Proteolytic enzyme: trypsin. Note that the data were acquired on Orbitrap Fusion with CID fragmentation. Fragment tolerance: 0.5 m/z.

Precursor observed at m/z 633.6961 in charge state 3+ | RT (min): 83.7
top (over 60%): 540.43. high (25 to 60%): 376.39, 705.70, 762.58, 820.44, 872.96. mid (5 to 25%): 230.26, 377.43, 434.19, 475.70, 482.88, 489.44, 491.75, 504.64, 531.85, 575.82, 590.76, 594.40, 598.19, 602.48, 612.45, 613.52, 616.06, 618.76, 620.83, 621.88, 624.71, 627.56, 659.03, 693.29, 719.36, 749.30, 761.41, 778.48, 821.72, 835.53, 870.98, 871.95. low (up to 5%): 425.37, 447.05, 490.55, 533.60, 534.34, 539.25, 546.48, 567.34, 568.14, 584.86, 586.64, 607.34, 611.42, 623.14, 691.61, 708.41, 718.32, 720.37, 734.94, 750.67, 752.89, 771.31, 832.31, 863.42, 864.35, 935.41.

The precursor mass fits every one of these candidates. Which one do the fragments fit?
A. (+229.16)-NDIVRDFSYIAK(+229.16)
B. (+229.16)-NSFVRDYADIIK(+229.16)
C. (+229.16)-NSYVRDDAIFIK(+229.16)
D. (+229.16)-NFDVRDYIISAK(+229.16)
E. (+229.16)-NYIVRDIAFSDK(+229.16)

Candidate C: (+229.16)-NSYVRDDAIFIK(+229.16).

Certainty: very strong, 98%
Assignments:
m/z 376.39: y1
m/z 489.44: y2
m/z 820.44: y5
m/z 778.48: y11^2
m/z 594.40: b3
m/z 482.88: b6^2
m/z 540.43: b7^2
m/z 575.82: b8^2
m/z 762.58: b11^2
m/z 377.43: y1 iso1
m/z 490.55: y2 iso1